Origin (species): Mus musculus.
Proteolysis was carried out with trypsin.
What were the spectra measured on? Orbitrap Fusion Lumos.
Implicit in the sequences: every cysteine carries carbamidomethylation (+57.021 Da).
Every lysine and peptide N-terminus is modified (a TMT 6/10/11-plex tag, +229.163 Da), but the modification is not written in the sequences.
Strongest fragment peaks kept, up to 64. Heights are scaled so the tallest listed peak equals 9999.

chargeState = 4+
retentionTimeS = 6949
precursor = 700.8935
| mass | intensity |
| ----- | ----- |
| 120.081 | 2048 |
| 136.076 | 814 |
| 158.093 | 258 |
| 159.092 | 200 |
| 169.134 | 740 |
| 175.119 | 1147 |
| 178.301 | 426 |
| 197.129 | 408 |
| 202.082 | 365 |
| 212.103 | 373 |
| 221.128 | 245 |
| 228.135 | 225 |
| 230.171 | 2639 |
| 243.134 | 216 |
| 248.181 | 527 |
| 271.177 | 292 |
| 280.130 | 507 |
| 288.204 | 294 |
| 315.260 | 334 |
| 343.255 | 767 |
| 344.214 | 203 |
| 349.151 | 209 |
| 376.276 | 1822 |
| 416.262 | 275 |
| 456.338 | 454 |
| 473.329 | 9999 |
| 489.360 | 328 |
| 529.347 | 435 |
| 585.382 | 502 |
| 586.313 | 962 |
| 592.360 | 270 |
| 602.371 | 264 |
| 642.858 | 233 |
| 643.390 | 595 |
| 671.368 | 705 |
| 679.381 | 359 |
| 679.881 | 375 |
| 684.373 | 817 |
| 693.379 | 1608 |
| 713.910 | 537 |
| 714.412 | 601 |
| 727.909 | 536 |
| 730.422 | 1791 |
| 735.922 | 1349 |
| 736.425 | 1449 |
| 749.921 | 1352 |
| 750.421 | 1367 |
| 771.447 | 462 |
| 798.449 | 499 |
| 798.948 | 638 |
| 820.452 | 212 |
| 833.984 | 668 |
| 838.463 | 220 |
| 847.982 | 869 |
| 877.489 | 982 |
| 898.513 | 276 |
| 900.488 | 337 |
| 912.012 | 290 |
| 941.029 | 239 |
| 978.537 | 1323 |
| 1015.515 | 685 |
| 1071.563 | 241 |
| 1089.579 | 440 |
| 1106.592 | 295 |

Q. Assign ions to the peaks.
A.
ion	m/z
intact tag	230.171
immonium F	120.081
y6	730.422
b10++	693.379
y13-NH3++	750.421
b11++	749.921
y8	978.537
y1	175.119
y7	877.489
b8++	586.313
b13++	847.982
b10-H2O++	684.373
b1	343.255
int(PV-CO)	169.134
b7	1015.515
b12++ isotope	798.948
y5	643.390
b3	585.382
b12++	798.449
b5	771.447
b2	456.338
y9-NH3	1089.579
y4	529.347
int(PV)	197.129
int(SN)	202.082
b6	900.488
a1	315.260
y9	1106.592
y2	288.204
y2-NH3	271.177
b14++	912.012
y3	416.262
y1-NH3	158.093
y18-NH3++	1071.563
b9++	642.858
int(VQ)	228.135
int(LE)	243.134
int(FSN)	349.151

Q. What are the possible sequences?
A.
  LLEGEEN(deam)RITIPVQTFSNLQIR	99%